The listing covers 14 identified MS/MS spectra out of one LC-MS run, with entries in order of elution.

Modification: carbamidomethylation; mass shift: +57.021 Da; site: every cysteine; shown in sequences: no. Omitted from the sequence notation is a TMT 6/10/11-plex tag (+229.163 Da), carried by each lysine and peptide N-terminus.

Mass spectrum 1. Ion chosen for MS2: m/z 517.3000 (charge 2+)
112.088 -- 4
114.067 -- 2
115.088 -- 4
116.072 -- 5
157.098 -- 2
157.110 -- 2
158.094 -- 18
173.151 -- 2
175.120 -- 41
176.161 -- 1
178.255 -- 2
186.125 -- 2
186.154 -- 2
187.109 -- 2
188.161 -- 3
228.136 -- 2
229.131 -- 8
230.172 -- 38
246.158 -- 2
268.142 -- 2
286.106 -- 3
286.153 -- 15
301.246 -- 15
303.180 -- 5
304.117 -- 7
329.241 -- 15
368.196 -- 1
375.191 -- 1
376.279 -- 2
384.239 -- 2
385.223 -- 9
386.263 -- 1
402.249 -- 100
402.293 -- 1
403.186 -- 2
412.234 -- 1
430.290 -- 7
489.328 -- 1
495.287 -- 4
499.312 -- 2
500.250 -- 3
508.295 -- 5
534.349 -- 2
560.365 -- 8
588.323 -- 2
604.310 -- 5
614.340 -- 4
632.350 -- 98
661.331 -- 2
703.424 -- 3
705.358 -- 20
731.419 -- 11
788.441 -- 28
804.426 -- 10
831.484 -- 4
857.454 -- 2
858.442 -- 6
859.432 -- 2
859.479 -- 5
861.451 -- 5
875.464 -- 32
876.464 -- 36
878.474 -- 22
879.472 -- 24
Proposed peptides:
1. VTSDVGAR, confident, 99%
Cleavages seen: 6 of 7; From protein: Leucine--tRNA ligase (leuS, B8FUR3); Location: 679-686; Neutral mass: 1032.585 Da
Explained peaks:
mz,ion
112.09,imm(R-NH3)
157.10,int. VG
157.11,y1-H2O
158.09,y1-NH3
175.12,y1
228.14,int. VGA
229.13,y2-NH3
230.17,intact tag
246.16,y2
286.11,int. TSD-H2O
286.15,y3-NH3
301.25,a1
303.18,y3
304.12,int. TSD
329.24,b1
384.24,y4-H2O
385.22,y4-NH3
402.25,y4
402.29,a2
403.19,int. TSDV
430.29,b2
489.33,a3
499.31,b3-H2O
500.25,y5-NH3
508.30,p-H2O^2
604.31,y6
614.34,b4-H2O
632.35,b4
703.42,a5
705.36,y7
731.42,b5
788.44,b6
831.48,a7
859.48,b7

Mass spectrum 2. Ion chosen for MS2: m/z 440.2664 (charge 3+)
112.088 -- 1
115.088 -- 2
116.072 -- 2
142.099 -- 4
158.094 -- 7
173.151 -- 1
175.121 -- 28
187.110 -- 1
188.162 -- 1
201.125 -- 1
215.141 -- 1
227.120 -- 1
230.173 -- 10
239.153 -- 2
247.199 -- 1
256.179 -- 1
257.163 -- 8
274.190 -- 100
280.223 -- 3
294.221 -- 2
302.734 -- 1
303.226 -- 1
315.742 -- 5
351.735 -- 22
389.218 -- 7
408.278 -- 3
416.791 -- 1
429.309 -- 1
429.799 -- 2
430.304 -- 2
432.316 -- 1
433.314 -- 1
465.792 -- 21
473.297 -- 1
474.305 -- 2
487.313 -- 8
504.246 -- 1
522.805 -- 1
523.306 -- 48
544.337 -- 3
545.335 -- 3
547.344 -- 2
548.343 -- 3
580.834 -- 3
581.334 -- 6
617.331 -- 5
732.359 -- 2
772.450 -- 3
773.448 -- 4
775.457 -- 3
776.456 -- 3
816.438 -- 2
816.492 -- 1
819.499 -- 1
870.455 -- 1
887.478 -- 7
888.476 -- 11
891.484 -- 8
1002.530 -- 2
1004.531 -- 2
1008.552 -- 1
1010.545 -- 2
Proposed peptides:
1. KDIDDVR, confident, 99%
Cleavages seen: 6 of 6; From protein: Nucleotide sugar dehydrogenase (Dhaf_4504, B8FWK7); Location: 350-356; Neutral mass: 1317.777 Da
Explained peaks:
mz,ion
112.09,imm(R-NH3)
158.09,y1-NH3
175.12,y1
230.17,intact tag
256.18,y2-H2O
257.16,y2-NH3
274.19,y2
294.22,b1^2
351.74,b2^2
389.22,y3
408.28,b3^2
465.79,b4^2
504.25,y4
523.31,b5^2
617.33,y5
732.36,y6

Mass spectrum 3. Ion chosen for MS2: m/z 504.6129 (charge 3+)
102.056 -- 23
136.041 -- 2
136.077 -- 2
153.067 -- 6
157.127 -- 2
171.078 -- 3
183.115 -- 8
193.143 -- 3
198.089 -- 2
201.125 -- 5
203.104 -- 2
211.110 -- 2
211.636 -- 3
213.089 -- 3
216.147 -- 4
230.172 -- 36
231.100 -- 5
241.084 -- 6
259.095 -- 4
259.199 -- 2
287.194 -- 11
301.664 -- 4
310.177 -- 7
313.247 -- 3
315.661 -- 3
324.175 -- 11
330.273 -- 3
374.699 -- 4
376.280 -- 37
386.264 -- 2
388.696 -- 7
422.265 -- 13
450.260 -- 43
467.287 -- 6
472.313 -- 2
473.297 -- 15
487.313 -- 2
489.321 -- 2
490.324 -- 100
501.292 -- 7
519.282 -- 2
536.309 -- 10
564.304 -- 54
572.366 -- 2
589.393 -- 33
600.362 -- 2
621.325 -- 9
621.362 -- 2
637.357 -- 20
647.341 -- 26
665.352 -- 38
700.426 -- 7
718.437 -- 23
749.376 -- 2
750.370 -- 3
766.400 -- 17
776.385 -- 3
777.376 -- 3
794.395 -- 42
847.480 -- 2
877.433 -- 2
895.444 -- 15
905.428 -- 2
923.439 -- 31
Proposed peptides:
1. GYNTEEVNK, confident, 99%
Cleavages seen: 8 of 8; From protein: DivIVA family protein (Dhaf_4043, B8FT37); Location: 19-27; Neutral mass: 1510.817 Da
Explained peaks:
mz,ion
102.06,imm(E)
136.08,imm(Y)
203.10,int. TE-CO
213.09,int. TE-H2O
230.17,intact tag
231.10,int. TE
241.08,int. EE-H2O
259.10,int. EE
259.20,a1
287.19,b1
376.28,y1
422.27,a2
450.26,b2
472.31,y2-H2O
473.30,y2-NH3
490.32,y2
536.31,a3
564.30,b3
572.37,y3-NH3
589.39,y3
637.36,a4
647.34,b4-H2O
665.35,b4
700.43,y4-H2O
718.44,y4
766.40,a5
776.39,b5-H2O
777.38,b5-NH3
794.40,b5
847.48,y5
895.44,a6
905.43,b6-H2O
923.44,b6

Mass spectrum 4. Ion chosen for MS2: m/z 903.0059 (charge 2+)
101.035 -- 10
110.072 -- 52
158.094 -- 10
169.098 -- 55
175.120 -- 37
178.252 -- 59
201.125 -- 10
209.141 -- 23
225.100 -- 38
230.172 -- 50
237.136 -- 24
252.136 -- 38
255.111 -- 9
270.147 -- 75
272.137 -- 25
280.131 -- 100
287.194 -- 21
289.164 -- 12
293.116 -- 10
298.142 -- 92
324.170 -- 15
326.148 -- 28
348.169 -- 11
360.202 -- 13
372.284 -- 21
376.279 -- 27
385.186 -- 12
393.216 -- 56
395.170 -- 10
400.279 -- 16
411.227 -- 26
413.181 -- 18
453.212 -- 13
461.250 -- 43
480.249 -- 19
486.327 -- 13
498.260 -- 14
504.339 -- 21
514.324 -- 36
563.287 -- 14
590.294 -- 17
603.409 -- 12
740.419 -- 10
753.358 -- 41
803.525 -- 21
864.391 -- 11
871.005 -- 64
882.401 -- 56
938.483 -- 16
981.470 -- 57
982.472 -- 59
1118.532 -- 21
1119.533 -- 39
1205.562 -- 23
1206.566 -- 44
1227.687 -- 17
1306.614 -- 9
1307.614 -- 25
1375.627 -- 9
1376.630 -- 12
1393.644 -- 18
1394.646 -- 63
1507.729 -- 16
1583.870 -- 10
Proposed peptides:
1. GINPEM(+15.99)DSLVQK, probable, 90%
Cleavages seen: 8 of 11; From protein: Transcriptional regulator, AraC family (Dhaf_2210, B8FSN2); Location: 153-164; Neutral mass: 1803.997 Da
Explained peaks:
mz,ion
230.17,intact tag
287.19,b1
372.28,a2
376.28,y1
400.28,b2
486.33,a3
504.34,y2
514.32,b3
603.41,y3
740.42,b5
803.53,y5
871.01,p-CH4SO^2
938.48,b7-CH4SO
1227.69,y9-CH4SO

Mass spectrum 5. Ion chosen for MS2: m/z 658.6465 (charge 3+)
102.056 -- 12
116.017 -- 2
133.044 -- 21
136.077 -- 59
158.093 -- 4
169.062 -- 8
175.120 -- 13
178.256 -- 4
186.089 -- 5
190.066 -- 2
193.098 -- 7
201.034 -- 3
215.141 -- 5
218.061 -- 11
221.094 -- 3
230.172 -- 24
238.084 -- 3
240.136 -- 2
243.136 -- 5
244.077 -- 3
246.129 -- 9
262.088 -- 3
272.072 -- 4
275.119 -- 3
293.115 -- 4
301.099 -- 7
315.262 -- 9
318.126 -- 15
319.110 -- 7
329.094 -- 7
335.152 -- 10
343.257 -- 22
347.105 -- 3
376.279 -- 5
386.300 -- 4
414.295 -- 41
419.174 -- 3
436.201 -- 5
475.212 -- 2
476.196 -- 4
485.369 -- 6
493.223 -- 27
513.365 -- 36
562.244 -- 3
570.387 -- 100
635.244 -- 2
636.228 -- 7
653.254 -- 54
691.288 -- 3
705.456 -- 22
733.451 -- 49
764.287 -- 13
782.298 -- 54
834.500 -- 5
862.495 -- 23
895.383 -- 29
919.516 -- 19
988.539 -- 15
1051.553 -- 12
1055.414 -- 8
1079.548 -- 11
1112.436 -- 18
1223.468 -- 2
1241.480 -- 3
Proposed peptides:
1. IAVGYEGCLECGTCR, confident, 99%
Cleavages seen: 14 of 14; From protein: Ferredoxin-like protein (Dhaf_2773, B8FX78); Location: 54-68; Neutral mass: 1972.918 Da
Explained peaks:
mz,ion
102.06,imm(E)
133.04,imm(C(cam))
136.08,imm(Y)
158.09,y1-NH3
175.12,y1
190.07,int. GC-CO
193.10,int. GY-CO
215.14,int. LE-CO
218.06,int. GC
221.09,int. GY
230.17,intact tag
243.14,int. LE
244.08,int. TC-H2O
262.09,int. TC
293.12,int. YE
301.10,int. CGT-H2O
315.26,a1
318.13,y2-NH3
319.11,int. CGT
329.09,int. EGC-H2O
335.15,y2
343.26,b1
347.11,int. EGC
386.30,a2
414.30,b2
419.17,y3-NH3
436.20,y3
475.21,y4-H2O
476.20,y4-NH3
485.37,a3
493.22,y4
513.37,b3
570.39,b4
635.24,y5-H2O
636.23,y5-NH3
653.25,y5
705.46,a5
733.45,b5
764.29,y6-H2O
782.30,y6
834.50,a6
862.50,b6
895.38,y7
919.52,b7
1051.55,a8
1055.41,y8
1079.55,b8
1112.44,y9
1223.47,y10-H2O
1241.48,y10

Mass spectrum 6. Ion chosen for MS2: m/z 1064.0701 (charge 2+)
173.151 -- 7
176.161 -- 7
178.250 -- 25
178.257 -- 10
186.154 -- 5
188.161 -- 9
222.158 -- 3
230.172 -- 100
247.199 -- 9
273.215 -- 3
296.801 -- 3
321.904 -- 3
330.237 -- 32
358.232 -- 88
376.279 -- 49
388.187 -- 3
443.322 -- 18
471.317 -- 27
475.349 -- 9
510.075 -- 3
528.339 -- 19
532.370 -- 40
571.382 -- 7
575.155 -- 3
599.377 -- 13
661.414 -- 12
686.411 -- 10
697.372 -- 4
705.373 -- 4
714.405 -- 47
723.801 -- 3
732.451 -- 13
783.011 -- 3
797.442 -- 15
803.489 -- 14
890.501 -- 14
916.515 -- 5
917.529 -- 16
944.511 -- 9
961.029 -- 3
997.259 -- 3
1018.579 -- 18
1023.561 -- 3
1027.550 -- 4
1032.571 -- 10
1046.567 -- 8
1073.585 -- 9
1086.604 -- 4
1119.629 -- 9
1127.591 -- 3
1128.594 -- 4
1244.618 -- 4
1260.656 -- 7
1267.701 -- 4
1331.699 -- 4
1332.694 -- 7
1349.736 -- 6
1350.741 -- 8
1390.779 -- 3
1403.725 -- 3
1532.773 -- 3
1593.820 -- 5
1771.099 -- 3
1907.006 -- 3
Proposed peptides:
1. QIGADM(+15.99)FTTNAAEGVK, confident, 99%
Cleavages seen: 14 of 15; From protein: Cobalamin B12-binding domain protein (Dhaf_3886, B8FSB4); Location: 190-205; Neutral mass: 2126.126 Da
Explained peaks:
mz,ion
230.17,intact tag
330.24,a1
358.23,b1
376.28,y1
388.19,int. TTNA
443.32,a2
471.32,b2
475.35,y2
528.34,b3
532.37,y3
571.38,a4
599.38,b4
661.41,y4
686.41,a5
697.37,b5-NH3
714.41,b5
732.45,y5
797.44,b6-CH4SO
803.49,y6
917.53,y7
944.51,b7-CH4SO
1018.58,y8
1119.63,y9
1260.66,b10-CH4SO
1331.70,b11-CH4SO
1349.74,y11-CH4SO
1350.74,y11-CH4SO M+1

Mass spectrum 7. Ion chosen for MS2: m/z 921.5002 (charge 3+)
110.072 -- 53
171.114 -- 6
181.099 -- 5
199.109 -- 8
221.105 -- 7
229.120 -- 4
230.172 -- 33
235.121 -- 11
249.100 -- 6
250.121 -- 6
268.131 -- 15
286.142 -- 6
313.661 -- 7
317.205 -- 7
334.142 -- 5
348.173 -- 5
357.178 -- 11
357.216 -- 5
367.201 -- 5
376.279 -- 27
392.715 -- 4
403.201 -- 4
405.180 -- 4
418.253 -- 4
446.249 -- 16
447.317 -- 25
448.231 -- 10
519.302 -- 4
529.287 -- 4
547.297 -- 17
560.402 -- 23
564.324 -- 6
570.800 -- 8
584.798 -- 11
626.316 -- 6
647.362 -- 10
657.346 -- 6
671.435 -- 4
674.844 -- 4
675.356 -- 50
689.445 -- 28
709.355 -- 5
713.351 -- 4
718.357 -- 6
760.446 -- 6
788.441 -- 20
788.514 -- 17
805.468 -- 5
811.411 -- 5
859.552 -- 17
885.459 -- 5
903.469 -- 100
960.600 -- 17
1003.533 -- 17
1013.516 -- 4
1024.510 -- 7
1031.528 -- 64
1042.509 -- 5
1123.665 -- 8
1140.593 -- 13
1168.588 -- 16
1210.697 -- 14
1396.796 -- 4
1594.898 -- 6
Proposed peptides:
1. SETQIDQHPTSVSYTAVELAK, confident, 99%
Cleavages seen: 18 of 20; From protein: Glutamyl-tRNA reductase (hemA, B8G2M3); Location: 154-174; Neutral mass: 2761.479 Da
Explained peaks:
mz,ion
110.07,imm(H)
171.11,int. AV
181.10,int. PT-H2O
199.11,int. PT
229.12,int. ID
230.17,intact tag
235.12,int. HP
268.13,int. PTS-H2O
286.14,int. PTS
317.21,b1
357.18,int. QID
376.28,y1
418.25,a2
446.25,b2
447.32,y2
519.30,a3
529.29,b3-H2O
547.30,b3
560.40,y3
584.80,b8^2
647.36,a4
657.35,b4-H2O
671.44,y4-H2O
674.84,b10-H2O^2
675.36,b4
689.45,y4
718.36,b11-H2O^2
760.45,a5
788.44,b5
788.51,y5
811.41,b13-H2O^2
859.55,y6
885.46,b6-H2O
903.47,b6
960.60,y7
1003.53,a7
1013.52,b7-H2O
1031.53,b7
1123.67,y8
1140.59,a8
1168.59,b8
1210.70,y9
1396.80,y11
1594.90,y13

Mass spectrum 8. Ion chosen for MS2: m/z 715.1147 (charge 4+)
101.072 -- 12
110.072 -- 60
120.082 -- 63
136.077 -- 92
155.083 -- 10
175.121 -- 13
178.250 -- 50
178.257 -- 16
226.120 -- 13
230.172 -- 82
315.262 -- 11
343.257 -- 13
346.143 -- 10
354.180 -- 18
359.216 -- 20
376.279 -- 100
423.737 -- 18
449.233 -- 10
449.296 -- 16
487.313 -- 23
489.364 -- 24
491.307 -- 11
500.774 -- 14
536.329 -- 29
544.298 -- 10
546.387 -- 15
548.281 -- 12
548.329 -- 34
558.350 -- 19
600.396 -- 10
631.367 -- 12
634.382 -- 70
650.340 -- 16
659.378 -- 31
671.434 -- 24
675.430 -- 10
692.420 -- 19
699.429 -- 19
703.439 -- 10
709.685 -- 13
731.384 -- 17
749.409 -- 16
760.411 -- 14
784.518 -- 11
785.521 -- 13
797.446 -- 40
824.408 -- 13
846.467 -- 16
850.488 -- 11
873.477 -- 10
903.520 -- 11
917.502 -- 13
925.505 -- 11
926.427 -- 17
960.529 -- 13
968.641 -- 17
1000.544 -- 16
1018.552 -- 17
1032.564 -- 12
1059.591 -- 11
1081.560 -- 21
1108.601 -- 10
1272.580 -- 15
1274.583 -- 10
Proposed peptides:
1. GVTFYQSSYAPGAQFTVEM(+15.99)GDK, probable, 90%
Cleavages seen: 8 of 21; From protein: ResB family protein (Dhaf_3358, B8G2M6); Location: 260-281; Neutral mass: 2856.430 Da
Explained peaks:
mz,ion
101.07,imm(Q)
120.08,imm(F)
136.08,imm(Y)
226.12,int. APG
230.17,intact tag
354.18,int. PGAQ
376.28,y1
487.31,b3
491.31,y2
548.33,y3
631.37,y4-CH4SO
634.38,b4
760.41,y5-CH4SO
797.45,b5
824.41,y5
925.51,b6
960.53,y7-CH4SO
1081.56,b8-H2O

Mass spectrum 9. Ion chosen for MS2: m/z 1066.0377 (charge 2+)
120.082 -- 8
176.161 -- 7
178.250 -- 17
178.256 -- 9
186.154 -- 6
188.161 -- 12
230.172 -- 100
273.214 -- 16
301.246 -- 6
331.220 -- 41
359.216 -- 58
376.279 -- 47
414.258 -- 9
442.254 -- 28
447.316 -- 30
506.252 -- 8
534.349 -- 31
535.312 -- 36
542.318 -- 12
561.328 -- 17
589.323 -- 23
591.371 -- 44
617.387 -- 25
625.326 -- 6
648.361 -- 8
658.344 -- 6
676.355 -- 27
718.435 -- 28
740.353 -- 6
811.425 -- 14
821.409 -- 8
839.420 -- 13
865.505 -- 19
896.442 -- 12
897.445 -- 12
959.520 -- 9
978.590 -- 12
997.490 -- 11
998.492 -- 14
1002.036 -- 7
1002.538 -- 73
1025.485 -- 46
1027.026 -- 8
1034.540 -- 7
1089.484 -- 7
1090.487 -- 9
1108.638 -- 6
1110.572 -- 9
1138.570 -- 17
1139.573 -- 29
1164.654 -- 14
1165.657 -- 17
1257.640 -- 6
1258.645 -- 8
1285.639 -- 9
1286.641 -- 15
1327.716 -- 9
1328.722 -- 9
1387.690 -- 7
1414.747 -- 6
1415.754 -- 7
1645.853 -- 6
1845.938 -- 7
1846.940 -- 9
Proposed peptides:
1. EM(+15.99)FSYGELFTM(+15.99)SAK, confident, 99%
Cleavages seen: 7 of 13; From protein: Tryptophanase (tnaA, Q24Q61); Location: 250-263; Neutral mass: 2130.061 Da
Explained peaks:
mz,ion
120.08,imm(F)
230.17,intact tag
331.22,a1
359.22,b1
376.28,y1
442.25,b2-CH4SO
447.32,y2
506.25,b2
534.35,y3
589.32,b3-CH4SO
617.39,y4-CH4SO
625.33,a3
676.36,b4-CH4SO
718.44,y5-CH4SO
740.35,b4
839.42,b5-CH4SO
865.51,y6-CH4SO
896.44,b6-CH4SO
897.45,b6-CH4SO M+1
978.59,y7-CH4SO
1025.49,b7-CH4SO
1089.48,b7
1138.57,b8-CH4SO
1164.65,y9-CH4SO
1165.66,y9-CH4SO M+1
1285.64,b9-CH4SO
1327.72,y10-CH4SO
1328.72,y10-CH4SO M+1
1414.75,y11-CH4SO
1415.75,y11-CH4SO M+1

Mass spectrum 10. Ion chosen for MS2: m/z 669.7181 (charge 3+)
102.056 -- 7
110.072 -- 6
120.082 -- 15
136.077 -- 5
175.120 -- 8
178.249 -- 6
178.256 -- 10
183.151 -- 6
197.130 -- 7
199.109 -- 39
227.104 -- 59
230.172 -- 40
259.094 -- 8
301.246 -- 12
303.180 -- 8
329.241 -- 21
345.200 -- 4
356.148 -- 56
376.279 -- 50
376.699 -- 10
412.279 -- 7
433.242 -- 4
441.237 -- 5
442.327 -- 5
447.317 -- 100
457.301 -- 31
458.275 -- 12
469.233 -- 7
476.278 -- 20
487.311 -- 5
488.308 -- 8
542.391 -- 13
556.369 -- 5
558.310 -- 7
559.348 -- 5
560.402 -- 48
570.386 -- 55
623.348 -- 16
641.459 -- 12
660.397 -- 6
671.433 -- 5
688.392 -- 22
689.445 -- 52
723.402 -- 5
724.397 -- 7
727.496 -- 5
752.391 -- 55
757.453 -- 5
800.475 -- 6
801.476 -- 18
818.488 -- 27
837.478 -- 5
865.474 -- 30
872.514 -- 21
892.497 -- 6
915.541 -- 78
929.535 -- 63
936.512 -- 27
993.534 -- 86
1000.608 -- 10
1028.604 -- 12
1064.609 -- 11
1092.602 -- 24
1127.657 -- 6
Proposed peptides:
1. VM(+15.99)FELAGVPEEIAK, confident, 99%
Cleavages seen: 13 of 13; From protein: Large ribosomal subunit protein uL16 (rplP, B8G1X3); Location: 102-115; Neutral mass: 2006.132 Da
Explained peaks:
mz,ion
102.06,imm(E)
120.08,imm(F)
197.13,int. VP
199.11,int. PE-CO
227.10,int. PE
230.17,intact tag
259.09,int. EE
301.25,a1
329.24,b1
356.15,int. PEE
376.28,y1
412.28,b2-CH4SO
447.32,y2
458.28,y6^2
469.23,int. PEEI
476.28,b2
542.39,y3-H2O
559.35,b3-CH4SO
560.40,y3
623.35,b3
671.43,y4-H2O
688.39,b4-CH4SO
689.45,y4
724.40,a4
752.39,b4
800.48,y5-H2O
801.48,b5-CH4SO
818.49,y5
837.48,a5
865.47,b5
872.51,b6-CH4SO
915.54,y6
929.54,b7-CH4SO
936.51,b6
993.53,b7
1028.60,b8-CH4SO
1064.61,a8
1092.60,b8

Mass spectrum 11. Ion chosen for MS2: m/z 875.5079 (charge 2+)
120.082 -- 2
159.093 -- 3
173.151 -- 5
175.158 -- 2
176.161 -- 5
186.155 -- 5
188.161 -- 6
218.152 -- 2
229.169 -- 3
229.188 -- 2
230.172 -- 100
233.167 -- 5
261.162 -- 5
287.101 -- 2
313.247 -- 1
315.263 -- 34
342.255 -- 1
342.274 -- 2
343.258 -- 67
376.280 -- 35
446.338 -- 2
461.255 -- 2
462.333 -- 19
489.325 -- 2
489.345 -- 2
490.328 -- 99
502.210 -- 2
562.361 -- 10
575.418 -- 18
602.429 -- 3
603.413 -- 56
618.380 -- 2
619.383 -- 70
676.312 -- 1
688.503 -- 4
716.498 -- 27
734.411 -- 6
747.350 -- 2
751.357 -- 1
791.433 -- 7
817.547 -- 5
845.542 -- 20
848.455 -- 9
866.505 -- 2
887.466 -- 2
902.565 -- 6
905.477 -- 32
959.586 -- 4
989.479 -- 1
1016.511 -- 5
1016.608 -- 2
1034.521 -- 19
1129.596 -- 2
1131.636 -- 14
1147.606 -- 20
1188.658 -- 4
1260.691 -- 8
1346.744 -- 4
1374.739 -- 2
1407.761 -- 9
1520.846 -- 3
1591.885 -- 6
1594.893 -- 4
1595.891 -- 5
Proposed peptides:
1. LFILEGGGDGWK, confident, 99%
Cleavages seen: 11 of 11; From protein: Rhodanese domain protein (Dhaf_3866, B8FS94); Location: 140-151; Neutral mass: 1749.001 Da
Explained peaks:
mz,ion
120.08,imm(F)
159.09,imm(W)
230.17,intact tag
233.17,int. FI-CO
261.16,int. FI
287.10,int. GGGD
315.26,a1
343.26,b1
376.28,y1
462.33,a2
490.33,b2
562.36,y2
575.42,a3
603.41,b3
619.38,y3
688.50,a4
716.50,b4
734.41,y4
791.43,y5
817.55,a5
845.54,b5
848.46,y6
866.51,p-H2O^2
887.47,y7-H2O
902.57,b6
905.48,y7
959.59,b7
1016.51,y8-H2O
1016.61,b8
1034.52,y8
1129.60,y9-H2O
1131.64,b9
1147.61,y9
1188.66,b10
1260.69,y10
1346.74,a11
1374.74,b11
1407.76,y11

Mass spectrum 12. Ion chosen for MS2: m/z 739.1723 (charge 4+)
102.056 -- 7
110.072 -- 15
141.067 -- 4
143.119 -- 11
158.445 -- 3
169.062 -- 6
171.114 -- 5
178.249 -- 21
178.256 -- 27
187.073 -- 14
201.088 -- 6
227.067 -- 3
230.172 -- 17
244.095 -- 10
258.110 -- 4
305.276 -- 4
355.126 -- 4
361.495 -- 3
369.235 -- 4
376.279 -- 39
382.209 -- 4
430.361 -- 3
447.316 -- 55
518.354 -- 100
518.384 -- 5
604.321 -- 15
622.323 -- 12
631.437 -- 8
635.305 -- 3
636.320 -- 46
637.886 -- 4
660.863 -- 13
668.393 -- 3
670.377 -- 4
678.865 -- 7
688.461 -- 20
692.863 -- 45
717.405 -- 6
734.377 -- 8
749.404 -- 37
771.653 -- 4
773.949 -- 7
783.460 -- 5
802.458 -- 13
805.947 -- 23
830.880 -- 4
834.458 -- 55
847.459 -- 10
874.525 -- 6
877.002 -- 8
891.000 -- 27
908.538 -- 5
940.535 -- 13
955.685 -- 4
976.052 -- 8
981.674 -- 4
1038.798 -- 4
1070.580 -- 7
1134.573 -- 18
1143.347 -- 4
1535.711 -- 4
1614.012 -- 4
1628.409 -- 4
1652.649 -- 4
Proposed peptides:
1. M(+15.99)GSNVIGTEHLLLGLVAEGEGIAAK, confident, 99%
Cleavages seen: 18 of 24; From protein: ATPase AAA-2 domain protein (Dhaf_0389, B8G1T3); Location: 23-47; Neutral mass: 2952.660 Da
Explained peaks:
mz,ion
102.06,imm(E)
110.07,imm(H)
143.12,int. IG-CO
169.06,int. EG-H2O
171.11,int. IG
187.07,int. EG
201.09,int. AE
230.17,intact tag
244.10,int. GEG
258.11,int. AEG
376.28,y1
447.32,y2
518.35,y3
631.44,y4
635.31,b4
636.32,b10^2
670.38,b5-CH4SO
688.46,y5
692.86,b11^2
734.38,b5
749.40,b12^2
783.46,b6-CH4SO
805.95,b13^2
834.46,b14^2
847.46,b6
874.53,y7
891.00,b15^2
940.54,b16^2
976.05,b17^2
1070.58,b9-CH4SO
1134.57,b9

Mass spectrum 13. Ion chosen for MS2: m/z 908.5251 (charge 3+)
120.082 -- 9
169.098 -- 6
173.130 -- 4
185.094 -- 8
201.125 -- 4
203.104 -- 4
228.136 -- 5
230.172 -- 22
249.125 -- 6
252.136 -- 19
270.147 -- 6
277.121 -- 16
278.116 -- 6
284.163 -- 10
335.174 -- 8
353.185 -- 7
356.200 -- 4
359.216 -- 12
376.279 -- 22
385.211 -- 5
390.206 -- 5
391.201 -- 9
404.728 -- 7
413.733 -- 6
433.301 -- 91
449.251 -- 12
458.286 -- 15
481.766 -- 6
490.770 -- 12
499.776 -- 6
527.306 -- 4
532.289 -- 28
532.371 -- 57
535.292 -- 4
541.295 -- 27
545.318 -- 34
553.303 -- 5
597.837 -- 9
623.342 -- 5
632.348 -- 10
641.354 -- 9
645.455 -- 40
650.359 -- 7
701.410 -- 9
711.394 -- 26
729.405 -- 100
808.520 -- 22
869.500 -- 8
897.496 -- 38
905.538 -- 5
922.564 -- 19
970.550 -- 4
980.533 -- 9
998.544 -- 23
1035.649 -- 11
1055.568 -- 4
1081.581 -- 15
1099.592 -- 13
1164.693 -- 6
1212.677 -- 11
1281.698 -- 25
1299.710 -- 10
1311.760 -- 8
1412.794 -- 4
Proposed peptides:
1. EVSPSPATTLSIFELNYLVGK, confident, 99%
Cleavages seen: 18 of 20; From protein: CBS domain containing protein (Dhaf_4941, B8G0J8); Location: 54-74; Neutral mass: 2722.553 Da
Explained peaks:
mz,ion
120.08,imm(F)
169.10,int. PA
173.13,int. LS-CO
185.09,int. SP
201.13,int. LS
203.10,int. TT
228.14,int. LN
230.17,intact tag
249.13,int. FE-CO
252.14,int. PAT-H2O
270.15,int. PAT
277.12,int. FE
278.12,int. NY
284.16,int. VSP
353.19,int. PSPA
359.22,b1
376.28,y1
390.21,int. IFE
391.20,int. LNY
433.30,y2
458.29,b2
527.31,b3-H2O
532.37,y3
545.32,b3
645.46,y4
701.41,a5
711.39,b5-H2O
729.41,b5
808.52,y5
869.50,a7
897.50,b7
905.54,y6-NH3
922.56,y6
970.55,a8
980.53,b8-H2O
998.54,b8
1035.65,y7
1081.58,b9-H2O
1099.59,b9
1164.69,y8
1212.68,b10
1281.70,b11-H2O
1299.71,b11
1311.76,y9
1412.79,b12

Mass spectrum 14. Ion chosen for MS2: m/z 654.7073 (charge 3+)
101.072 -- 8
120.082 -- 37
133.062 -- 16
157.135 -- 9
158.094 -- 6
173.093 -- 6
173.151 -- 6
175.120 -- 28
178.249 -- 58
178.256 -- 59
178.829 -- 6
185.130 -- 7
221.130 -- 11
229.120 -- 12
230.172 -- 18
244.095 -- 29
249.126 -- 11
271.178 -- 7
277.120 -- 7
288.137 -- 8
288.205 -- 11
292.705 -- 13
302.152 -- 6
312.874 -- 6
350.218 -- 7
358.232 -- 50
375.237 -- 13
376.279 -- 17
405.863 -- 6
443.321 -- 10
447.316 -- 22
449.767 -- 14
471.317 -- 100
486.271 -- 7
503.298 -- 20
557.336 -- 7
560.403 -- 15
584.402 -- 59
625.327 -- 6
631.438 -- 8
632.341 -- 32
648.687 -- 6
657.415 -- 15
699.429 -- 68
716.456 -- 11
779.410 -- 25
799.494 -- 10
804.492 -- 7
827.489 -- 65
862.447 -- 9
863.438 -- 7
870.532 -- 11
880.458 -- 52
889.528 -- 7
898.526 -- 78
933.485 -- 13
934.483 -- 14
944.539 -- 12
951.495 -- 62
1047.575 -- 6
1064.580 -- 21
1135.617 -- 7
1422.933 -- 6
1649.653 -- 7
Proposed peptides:
1. QIIDQALATFEQSLR, confident, 99%
Cleavages seen: 14 of 14; From protein: Methyl-accepting chemotaxis sensory transducer (Dhaf_3774, B8FRN0); Location: 94-108; Neutral mass: 1961.100 Da
Explained peaks:
mz,ion
101.07,imm(Q)
120.08,imm(F)
157.14,int. AL-CO
158.09,y1-NH3
173.09,int. AT
175.12,y1
185.13,int. AL
221.13,int. TF-CO
229.12,int. ID
230.17,intact tag
244.10,int. DQ
249.13,int. TF
271.18,y2-NH3
277.12,int. FE
288.21,y2
358.23,b1
375.24,y3
443.32,a2
471.32,b2
486.27,y4-NH3
503.30,y4
584.40,b3
632.34,y5
699.43,b4
779.41,y6
799.49,a5
827.49,b5
862.45,y7-H2O
863.44,y7-NH3
870.53,a6
880.46,y7
898.53,b6
933.49,y8-H2O
934.48,y8-H2O M+1
951.50,y8
1064.58,y9
1135.62,y10

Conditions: Sample species: Desulfitobacterium hafniense DCB-2. The proteins had been digested by trypsin. The instrument in this experiment was Orbitrap Fusion Lumos; ions were fragmented by HCD.